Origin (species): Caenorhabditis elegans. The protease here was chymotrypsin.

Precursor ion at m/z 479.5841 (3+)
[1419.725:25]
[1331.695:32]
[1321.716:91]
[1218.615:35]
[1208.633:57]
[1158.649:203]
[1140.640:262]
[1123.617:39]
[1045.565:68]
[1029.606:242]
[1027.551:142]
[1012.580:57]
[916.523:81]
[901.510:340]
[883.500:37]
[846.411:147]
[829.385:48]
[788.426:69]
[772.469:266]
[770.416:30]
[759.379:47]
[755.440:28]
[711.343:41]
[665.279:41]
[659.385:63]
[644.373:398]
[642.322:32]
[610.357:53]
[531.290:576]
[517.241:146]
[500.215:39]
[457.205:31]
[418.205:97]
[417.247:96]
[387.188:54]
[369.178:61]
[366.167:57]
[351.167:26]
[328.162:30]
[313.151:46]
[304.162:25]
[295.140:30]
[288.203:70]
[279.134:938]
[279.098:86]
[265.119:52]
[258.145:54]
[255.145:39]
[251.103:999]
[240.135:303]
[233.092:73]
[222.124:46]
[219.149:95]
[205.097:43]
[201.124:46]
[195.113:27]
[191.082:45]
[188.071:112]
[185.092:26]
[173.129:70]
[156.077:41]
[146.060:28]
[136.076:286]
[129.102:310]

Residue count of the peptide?
The peptide is 11 residues long.

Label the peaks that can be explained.
288.203 y2 | 417.247 y3 | 531.290 y4 | 644.373 y5 | 772.469 y6 | 901.510 y7 | 1029.606 y8 | 1158.649 y9 | 1321.716 y10 | 279.098 b2 | 665.279 b5 | 755.440 y6-NH3 | 883.500 y7-H2O | 1012.580 y8-NH3 | 1140.640 y9-H2O | 251.103 a2 | 240.135 internal EK-H2O | 258.145 internal EK | 369.178 internal EKE-H2O | 387.188 internal EKE | 136.076 immonium Y

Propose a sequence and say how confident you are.
DYEKEKLNERL, probability 0.99

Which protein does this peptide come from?
Chaperonin homolog Hsp-60, mitochondrial (hsp-60, P50140), residues 375 to 385; it is shared, with other genes numbering 1.